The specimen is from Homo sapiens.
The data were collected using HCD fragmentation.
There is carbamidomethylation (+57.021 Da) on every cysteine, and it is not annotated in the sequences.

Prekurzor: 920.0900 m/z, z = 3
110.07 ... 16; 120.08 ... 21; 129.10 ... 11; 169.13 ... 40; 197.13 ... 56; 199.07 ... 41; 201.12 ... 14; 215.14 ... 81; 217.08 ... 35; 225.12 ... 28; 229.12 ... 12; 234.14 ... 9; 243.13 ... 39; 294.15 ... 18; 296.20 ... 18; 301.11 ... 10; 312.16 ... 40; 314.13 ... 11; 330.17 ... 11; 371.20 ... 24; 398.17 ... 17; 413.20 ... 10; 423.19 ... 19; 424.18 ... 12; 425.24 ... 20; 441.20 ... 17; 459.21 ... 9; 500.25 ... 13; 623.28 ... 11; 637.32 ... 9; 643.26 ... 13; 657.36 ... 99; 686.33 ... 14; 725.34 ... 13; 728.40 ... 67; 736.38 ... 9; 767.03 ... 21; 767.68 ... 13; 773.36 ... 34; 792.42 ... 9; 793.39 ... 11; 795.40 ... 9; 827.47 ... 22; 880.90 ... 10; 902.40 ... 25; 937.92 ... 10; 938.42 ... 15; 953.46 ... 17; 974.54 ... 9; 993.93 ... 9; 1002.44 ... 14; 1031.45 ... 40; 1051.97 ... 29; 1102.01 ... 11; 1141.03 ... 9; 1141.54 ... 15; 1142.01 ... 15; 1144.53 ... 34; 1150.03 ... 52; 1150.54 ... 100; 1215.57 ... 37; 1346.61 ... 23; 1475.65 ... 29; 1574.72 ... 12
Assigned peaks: 1150.54 (y20(2+) iso1); 215.14 (a2); 197.13 (internal PV); 1150.03 (y20(2+)); 199.07 (internal SE-H2O); 312.16 (b3-H2O); 169.13 (internal PV-CO); 1031.45 (y8); 243.13 (b2); 1215.57 (y10); 217.08 (internal SE); 1144.53 (y9); 773.36 (y6); 1051.97 (y18(2+)); 1475.65 (y12); 225.12 (b2-H2O); 902.40 (y7); 371.20 (y3); 1346.61 (y11); 425.24 (internal EPVV); 296.20 (internal PVV); 441.20 (b4-H2O); 110.07 (immonium H); 938.42 (y16(2+) iso1); 201.12 (internal LS); 1002.44 (y17(2+)); 686.33 (y5); 500.25 (y4); 1574.72 (y13); 229.12 (internal VE); 314.13 (internal SEP); 129.10 (y1-H2O); 330.17 (b3); 880.90 (y15(2+)); 301.11 (internal ENG); 937.92 (y16(2+)); 413.20 (internal SEPV); 234.14 (y2); 459.21 (b4); 1141.03 (y20-H2O(2+)); 637.32 (b6-H2O); 993.93 (y17-NH3(2+))
Best match: ELSEPVVENGEVEMALEESWEHSK with an M+1 precursor
How sure: 90%
Elemental formula: C118H181N29O45S
Theoretical neutral mass: 2756.2487 Da
Share of listed intensity explained: 70%
Bond coverage: 19 of 23
Taxon: Homo sapiens
Residues the ladder does not order: E1-L2, P5-V6, G10-E11, S23-K24